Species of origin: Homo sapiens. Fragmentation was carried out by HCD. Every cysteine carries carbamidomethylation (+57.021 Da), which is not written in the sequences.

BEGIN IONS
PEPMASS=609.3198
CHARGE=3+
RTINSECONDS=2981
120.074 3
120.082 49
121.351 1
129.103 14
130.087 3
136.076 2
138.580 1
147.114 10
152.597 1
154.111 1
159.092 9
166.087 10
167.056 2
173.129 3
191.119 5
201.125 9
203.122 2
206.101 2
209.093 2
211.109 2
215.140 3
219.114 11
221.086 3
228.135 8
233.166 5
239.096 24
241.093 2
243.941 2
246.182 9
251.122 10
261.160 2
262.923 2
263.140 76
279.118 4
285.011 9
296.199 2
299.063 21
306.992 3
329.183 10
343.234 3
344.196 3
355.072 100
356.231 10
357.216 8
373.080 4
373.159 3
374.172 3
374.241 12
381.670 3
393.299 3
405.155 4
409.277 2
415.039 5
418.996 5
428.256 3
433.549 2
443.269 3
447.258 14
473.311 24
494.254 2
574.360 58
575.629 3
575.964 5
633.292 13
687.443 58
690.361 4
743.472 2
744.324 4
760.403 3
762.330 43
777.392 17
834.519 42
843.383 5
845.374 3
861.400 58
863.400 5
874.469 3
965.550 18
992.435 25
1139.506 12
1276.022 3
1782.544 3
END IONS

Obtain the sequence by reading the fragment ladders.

The precursor has m/z 609.3198 and charge 3+, which gives a neutral mass of 1824.938 Da.

y ladder, starting at 19.018 for water plus a proton, read from the C-terminus:
y1 147.114: +128.096 = K
y2 246.182: +99.068 = V
y3 374.241: +128.059 = Q
y4 473.311: +99.070 = V
y5 574.360: +101.049 = T
y6 687.443: +113.083 = L/I
y7 834.519: +147.076 = F
y8 965.550: +131.031 = M
Remaining mass between the last y ion and MH+: 860.39 = a gap (residues unknown)

b series (read from the N-terminus; start 1.007, a proton):
b 633.292: +632.285 = a gap (residues unknown)
b 762.330: +129.038 = E
b 861.400: +99.070 = V
b 992.435: +131.035 = M
b 1139.506: +147.071 = F

Result: <gap 632.285>EVMFLTVQVK, incomplete where a mass is shown. L = Leu or Ile.

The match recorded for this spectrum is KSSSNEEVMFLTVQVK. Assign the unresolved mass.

632.285: KSSSNE, 632.277 by calculation
Calculated mass 1824.929 Da; observed 1824.938 Da.

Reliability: secure, 99%
Labelled peaks: 147.11 = y1; 246.18 = y2; 374.24 = y3; 473.31 = y4; 574.36 = y5; 687.44 = y6; 834.52 = y7; 965.55 = y8; 633.29 = b6; 762.33 = b7; 381.67 = b7²⁺; 861.40 = b8; 992.44 = b9; 1139.51 = b10; 129.10 = y1-H2O; 130.09 = y1-NH3; 356.23 = y3-H2O; 357.22 = y3-NH3; 744.32 = b7-H2O; 373.16 = b7-NH3²⁺; 843.38 = b8-H2O; 173.13 = int TV-CO; 201.13 = int TV; 215.14 = int LT; 228.14 = int VQ; 233.17 = int FL-CO; 251.12 = int MF-CO; 261.16 = int FL; 279.12 = int MF; 329.18 = int TVQ; 428.26 = int TVQV; 120.08 = immonium F